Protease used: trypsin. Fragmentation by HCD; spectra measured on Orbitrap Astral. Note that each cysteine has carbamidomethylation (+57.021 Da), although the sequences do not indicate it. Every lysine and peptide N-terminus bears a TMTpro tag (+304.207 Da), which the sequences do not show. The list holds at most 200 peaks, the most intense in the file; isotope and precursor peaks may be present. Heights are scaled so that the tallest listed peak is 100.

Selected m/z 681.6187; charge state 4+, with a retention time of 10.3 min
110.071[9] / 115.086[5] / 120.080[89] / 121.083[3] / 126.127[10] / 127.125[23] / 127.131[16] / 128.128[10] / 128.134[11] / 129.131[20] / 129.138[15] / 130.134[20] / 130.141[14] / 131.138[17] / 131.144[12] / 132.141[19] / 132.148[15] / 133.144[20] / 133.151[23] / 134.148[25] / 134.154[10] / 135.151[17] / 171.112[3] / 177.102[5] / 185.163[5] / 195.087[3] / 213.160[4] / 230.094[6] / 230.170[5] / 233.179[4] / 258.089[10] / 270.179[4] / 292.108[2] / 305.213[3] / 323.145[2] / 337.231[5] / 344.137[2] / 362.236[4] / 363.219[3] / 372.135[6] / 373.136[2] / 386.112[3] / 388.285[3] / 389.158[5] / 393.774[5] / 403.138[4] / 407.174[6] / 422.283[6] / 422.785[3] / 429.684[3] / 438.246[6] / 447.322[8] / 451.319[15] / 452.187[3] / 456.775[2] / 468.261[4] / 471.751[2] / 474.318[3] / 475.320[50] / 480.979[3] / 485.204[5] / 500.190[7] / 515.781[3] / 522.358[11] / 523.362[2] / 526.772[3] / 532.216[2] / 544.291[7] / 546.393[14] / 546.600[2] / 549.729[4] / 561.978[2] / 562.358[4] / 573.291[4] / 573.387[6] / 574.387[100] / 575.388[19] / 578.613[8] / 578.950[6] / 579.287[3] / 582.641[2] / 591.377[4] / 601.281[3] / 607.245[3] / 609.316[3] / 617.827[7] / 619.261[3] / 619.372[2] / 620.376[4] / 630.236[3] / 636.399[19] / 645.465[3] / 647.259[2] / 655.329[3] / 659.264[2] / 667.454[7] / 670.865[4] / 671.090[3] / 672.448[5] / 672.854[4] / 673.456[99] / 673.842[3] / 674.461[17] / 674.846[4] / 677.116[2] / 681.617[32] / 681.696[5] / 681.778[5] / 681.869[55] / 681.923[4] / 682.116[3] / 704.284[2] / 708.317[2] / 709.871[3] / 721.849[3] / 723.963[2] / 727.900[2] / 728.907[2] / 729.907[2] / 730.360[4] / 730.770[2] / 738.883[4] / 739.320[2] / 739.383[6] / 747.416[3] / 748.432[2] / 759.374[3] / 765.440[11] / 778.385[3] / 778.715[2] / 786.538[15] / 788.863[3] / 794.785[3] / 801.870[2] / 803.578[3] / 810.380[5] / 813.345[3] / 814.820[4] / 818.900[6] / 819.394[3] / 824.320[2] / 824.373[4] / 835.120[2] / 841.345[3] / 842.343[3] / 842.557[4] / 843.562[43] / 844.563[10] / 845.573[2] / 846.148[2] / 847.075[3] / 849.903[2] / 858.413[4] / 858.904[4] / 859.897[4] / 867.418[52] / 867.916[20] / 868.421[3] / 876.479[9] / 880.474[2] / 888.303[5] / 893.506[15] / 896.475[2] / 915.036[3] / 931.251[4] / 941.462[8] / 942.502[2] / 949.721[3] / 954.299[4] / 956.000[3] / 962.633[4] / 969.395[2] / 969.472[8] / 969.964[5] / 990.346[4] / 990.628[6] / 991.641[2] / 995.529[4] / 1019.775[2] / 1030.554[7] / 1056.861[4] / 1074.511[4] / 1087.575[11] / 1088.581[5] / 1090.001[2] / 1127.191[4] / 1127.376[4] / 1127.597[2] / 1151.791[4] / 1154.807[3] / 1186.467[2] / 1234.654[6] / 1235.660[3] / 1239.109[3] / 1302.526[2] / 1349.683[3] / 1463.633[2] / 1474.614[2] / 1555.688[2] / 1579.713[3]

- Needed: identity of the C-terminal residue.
  Lysine, symbol K.

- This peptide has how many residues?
  Residues: 19.

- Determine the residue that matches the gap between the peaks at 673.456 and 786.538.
  A gap of 113.082 fits leucine or isoleucine (L/I), residue mass 113.084.

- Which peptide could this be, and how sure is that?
  GLVVLGFPCNQFGHQENAK 0.99

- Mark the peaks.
  imm(H): 110.071
imm(F): 120.080
imm(F) M+1: 121.083
reporter ion: 126.127
reporter ion: 127.125
reporter ion: 127.131
reporter ion: 128.128
reporter ion: 128.134
reporter ion: 129.131
reporter ion: 129.138
reporter ion: 130.134
reporter ion: 130.141
reporter ion: 131.138
reporter ion: 131.144
reporter ion: 132.141
reporter ion: 132.148
reporter ion: 133.144
reporter ion: 133.151
reporter ion: 134.148
reporter ion: 134.154
reporter ion: 135.151
LG internal: 171.112
LV-CO internal: 185.163
GH internal: 195.087
LV internal: 213.160
PC-CO internal: 230.094
PC internal: 258.089
VLG internal: 270.179
cleaved tag: 305.213
GHQ internal: 323.145
b1: 362.236
PCN internal: 372.135
PCN internal M+1: 373.136
CNQ internal: 403.138
y5-H2O++: 438.246
a2: 447.322
y1: 451.319
GHQE internal: 452.187
b2: 475.320
PCNQ internal: 500.190
y6++: 515.781
y2: 522.358
y2 M+1: 523.362
y7++: 544.291
a3: 546.393
b3: 574.387
b3 M+1: 575.388
y12+++: 578.613
y12+++ M+1: 578.950
y12+++ M+2: 579.287
y8-NH3++: 609.316
y8++: 617.827
y3-NH3: 619.372
y3: 636.399
a4: 645.465
PCNQF internal: 647.259
y9-H2O++: 672.854
b4: 673.456
b4 M+1: 674.461
p-H2O++++: 677.116
p++++: 681.617
p++++ M+1: 681.869
p++++ M+2: 682.116
PCNQFG internal: 704.284
y10-NH3++: 730.360
y10++: 738.883
y10++ M+1: 739.383
y4: 765.440
b5: 786.538
y11-NH3++: 810.380
y11++: 818.900
b6: 843.562
b6 M+1: 844.563
b6 M+2: 845.573
y12-H2O++: 858.413
y12-NH3++: 858.904
y12++: 867.418
y12++ M+1: 867.916
y12++ M+2: 868.421
y5-NH3: 876.479
y5: 893.506
a7: 962.633
y14++: 969.472
b7: 990.628
y6: 1030.554
y7: 1087.575
y7 M+1: 1088.581
y8: 1234.654
y8 M+1: 1235.660

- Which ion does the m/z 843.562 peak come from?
  Identity of m/z 843.562: b6 - the first 6 residues (GLVVLG), charge 1+.